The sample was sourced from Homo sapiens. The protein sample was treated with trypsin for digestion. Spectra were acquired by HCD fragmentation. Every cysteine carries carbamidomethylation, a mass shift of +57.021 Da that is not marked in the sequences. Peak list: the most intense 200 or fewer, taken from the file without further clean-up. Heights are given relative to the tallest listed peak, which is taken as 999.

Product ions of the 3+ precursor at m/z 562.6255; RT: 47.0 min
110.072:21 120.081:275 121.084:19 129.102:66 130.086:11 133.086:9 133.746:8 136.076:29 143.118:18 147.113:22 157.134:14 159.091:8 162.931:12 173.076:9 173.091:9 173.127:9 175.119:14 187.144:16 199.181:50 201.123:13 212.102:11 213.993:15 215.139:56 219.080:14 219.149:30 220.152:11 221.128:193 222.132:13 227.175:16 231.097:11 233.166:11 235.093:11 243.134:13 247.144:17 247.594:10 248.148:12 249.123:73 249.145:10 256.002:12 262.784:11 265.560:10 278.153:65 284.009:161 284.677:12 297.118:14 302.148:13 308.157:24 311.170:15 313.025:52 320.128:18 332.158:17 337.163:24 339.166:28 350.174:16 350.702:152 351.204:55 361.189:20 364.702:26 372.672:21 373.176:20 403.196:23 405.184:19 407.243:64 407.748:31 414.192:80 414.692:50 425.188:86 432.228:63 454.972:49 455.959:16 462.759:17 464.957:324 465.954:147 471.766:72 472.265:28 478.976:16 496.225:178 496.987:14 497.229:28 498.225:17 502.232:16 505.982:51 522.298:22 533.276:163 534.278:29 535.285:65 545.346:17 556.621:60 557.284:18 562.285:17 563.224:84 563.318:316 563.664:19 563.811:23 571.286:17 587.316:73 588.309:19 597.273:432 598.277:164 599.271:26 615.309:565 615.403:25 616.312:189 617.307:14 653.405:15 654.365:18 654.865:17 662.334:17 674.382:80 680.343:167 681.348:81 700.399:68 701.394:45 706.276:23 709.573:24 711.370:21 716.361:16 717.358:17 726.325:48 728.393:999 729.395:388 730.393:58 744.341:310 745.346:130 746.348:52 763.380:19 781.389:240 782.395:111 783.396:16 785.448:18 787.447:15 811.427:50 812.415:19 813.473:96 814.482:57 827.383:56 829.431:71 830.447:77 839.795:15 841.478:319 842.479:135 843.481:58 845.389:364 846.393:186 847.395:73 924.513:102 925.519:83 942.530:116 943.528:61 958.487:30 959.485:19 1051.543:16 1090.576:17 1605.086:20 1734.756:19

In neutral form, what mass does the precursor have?
1684.855 Da, calculated as (m/z − 1.00728) × 3.

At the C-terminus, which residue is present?
K (lysine).

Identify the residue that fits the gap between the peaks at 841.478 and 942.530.
Gap of 101.052 observed, consistent with residue mass 101.048 for threonine (T).

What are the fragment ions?
147.11	y1
278.15	y2
425.19	y3
496.23	y4
597.27	y5
744.34	y6
372.67	y6^2+
845.39	y7
615.31	b5
308.16	b5^2+
728.39	b6
364.70	b6^2+
841.48	b7
942.53	b8
471.77	b8^2+
129.10	y1-H2O
130.09	y1-NH3
361.19	y3-CH4SO
432.23	y4-CH4SO
533.28	y5-CH4SO
680.34	y6-CH4SO
726.33	y6-H2O
781.39	y7-CH4SO
827.38	y7-H2O
414.19	y7-H2O^2+
711.37	b6-NH3
924.51	b8-H2O
462.76	b8-H2O^2+
587.32	b10-NH3^2+
201.12	a2
700.40	a6
556.62	p-H2O^3+
173.09	TA internal
187.14	IT-CO internal
199.18	II-CO internal
215.14	IT internal
219.08	AM[+15.9949] internal
221.13	TF-CO internal
227.18	II internal
231.10	TE internal
243.13	EI internal
249.12	TF internal
320.13	TAM[+15.9949] internal
332.16	TFT-H2O internal
350.17	TFT internal
120.08	F immonium
121.08	F immonium isotope
222.13	TF-CO internal isotope
373.18	y6^2+ isotope
414.69	y7-H2O^2+ isotope
472.27	b8^2+ isotope
497.23	y4 isotope
534.28	y5-CH4SO isotope
598.28	y5 isotope
616.31	b5 isotope
681.35	y6-CH4SO isotope
729.40	b6 isotope
730.39	b6 2nd isotope
745.35	y6 isotope
746.35	y6 2nd isotope
782.40	y7-CH4SO isotope
783.40	y7-CH4SO 2nd isotope
842.48	b7 isotope
843.48	b7 2nd isotope
846.39	y7 isotope
847.40	y7 2nd isotope
925.52	b8-H2O isotope
943.53	b8 isotope

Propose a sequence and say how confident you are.
  LDRTEIITFTAM[+15.9949]MK - 95%

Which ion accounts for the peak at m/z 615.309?
Peak at m/z 615.309, assigned b5: the first 5 residues (LDRTE), charge 1+.

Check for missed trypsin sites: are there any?
1 left uncut: after R3.

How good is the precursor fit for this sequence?
Theory gives m/z 562.6249; the error is then +1.1 ppm.

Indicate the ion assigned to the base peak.
For m/z 728.393, the assignment is b6: the first 6 residues (LDRTEI), charge 1+.